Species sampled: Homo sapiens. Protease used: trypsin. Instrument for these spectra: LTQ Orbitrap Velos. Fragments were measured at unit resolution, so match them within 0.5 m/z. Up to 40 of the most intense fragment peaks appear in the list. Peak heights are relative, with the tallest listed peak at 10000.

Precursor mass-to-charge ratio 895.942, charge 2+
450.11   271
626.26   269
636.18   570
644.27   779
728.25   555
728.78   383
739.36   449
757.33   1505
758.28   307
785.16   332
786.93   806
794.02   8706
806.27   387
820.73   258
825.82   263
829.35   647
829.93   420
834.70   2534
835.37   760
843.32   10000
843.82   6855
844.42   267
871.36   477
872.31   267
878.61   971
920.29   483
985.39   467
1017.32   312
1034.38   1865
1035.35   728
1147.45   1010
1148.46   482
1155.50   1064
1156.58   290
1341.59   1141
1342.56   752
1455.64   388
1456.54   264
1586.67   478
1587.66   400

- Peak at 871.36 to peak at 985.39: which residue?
  Gap of 114.03 observed, consistent with residue mass 114.04 for asparagine (N).

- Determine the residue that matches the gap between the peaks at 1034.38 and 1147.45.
  It works out to 113.07, which fits leucine or isoleucine (L/I) (residue mass 113.08).

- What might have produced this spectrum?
  ITTGGDVINNGLWNMVS - confident, 99%

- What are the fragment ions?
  {"y4": 450.11, "b7-H2O": 626.26, "y5": 636.18, "b7": 644.27, "b8-H2O": 739.36, "b8": 757.33, "b8 13C": 758.28, "y7": 806.27, "b9": 871.36, "b9 13C": 872.31, "y8": 920.29, "b10": 985.39, "y9-NH3": 1017.32, "y9": 1034.38, "y9 13C": 1035.35, "y10": 1147.45, "y10 13C": 1148.46, "b12": 1155.50, "b12 13C": 1156.58, "b13": 1341.59, "b13 13C": 1342.56, "b14": 1455.64, "b14 13C": 1456.54, "b15": 1586.67, "b15 13C": 1587.66}

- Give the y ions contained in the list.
  y4, y5, y7, y8, y9 and y10.